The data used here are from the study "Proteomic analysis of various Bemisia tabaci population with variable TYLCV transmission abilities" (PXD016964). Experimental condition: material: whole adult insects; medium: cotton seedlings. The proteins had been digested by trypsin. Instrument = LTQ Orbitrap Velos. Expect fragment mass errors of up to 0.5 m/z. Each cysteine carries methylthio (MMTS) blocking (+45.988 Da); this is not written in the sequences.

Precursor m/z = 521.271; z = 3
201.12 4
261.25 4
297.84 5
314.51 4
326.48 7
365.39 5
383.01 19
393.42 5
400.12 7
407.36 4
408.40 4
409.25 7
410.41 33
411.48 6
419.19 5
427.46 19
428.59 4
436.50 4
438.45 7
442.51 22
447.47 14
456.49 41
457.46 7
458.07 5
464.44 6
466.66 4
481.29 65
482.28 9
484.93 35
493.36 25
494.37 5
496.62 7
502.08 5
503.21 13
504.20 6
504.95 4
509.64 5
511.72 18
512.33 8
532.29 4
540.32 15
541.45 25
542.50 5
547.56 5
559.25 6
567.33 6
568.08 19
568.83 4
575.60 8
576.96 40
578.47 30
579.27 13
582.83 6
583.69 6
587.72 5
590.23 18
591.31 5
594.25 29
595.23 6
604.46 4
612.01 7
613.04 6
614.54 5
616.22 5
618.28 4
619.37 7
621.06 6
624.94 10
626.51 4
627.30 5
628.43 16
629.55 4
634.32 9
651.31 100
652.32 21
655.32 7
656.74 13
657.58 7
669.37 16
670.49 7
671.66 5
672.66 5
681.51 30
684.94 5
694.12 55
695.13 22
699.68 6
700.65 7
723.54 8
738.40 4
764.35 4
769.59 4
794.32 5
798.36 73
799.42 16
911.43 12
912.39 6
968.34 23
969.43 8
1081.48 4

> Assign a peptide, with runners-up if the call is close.
AELILEEIGIACNK [0.99]

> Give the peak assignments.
{"b2": 201.12, "y2": 261.25, "y7^2": 383.01, "b4-H2O": 409.25, "y3": 410.41, "y3 isotope": 411.48, "b4": 427.46, "b4 isotope": 428.59, "y8^2 or b8-H2O^2": 447.47, "b8^2": 456.49, "y4": 481.29, "y4 isotope": 482.28, "b9^2": 484.93, "y9^2": 511.72, "b5": 540.32, "b10^2": 541.45, "b11-H2O^2 or y10^2": 568.08, "b11^2": 576.96, "y5": 594.25, "y5 isotope": 595.23, "y11^2": 624.94, "y6-NH3": 634.32, "y6": 651.31, "y6 isotope": 652.32, "b6": 669.37, "b6 isotope": 670.49, "y12^2": 681.51, "y7": 764.35, "b7": 798.36, "b7 isotope": 799.42, "b8": 911.43, "b8 isotope": 912.39, "b9": 968.34, "b9 isotope": 969.43, "b10": 1081.48}

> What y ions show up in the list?
y2, y3, y4, y5, y6, y7, y9, y11 and y12.

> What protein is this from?
Serine hydroxymethyltransferase (BEMITA_LOCUS12889, A0A7S5HGG8), residues 365 to 378.